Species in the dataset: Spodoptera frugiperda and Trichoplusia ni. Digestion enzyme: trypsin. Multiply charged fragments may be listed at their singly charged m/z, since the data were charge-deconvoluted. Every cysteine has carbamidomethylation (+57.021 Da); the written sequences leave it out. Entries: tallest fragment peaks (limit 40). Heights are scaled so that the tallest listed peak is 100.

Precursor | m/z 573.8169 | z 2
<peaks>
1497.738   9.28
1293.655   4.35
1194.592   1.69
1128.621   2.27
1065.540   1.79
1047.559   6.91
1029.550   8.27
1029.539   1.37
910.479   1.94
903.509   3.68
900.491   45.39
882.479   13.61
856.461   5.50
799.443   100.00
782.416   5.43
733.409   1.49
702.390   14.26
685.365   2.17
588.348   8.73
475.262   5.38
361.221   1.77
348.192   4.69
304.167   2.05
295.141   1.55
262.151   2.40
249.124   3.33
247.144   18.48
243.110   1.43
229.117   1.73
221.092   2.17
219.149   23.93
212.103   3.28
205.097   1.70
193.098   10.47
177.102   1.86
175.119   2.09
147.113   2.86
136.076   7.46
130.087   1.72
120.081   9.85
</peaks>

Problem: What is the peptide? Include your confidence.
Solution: VFTPNLNVSR - 0.99

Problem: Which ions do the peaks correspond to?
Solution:
* 120.08 = imm. F
* 175.12 = y1
* 212.10 = internal-PN
* 219.15 = a2
* 247.14 = b2
* 249.12 = internal-FT
* 262.15 = y2
* 348.19 = b3
* 361.22 = y3
* 475.26 = y4
* 588.35 = y5
* 685.37 = y6-17
* 702.39 = y6
* 782.42 = y7-17
* 799.44 = y7
* 882.48 = y8-18
* 900.49 = y8
* 1029.55 = y9-18
* 1047.56 = y9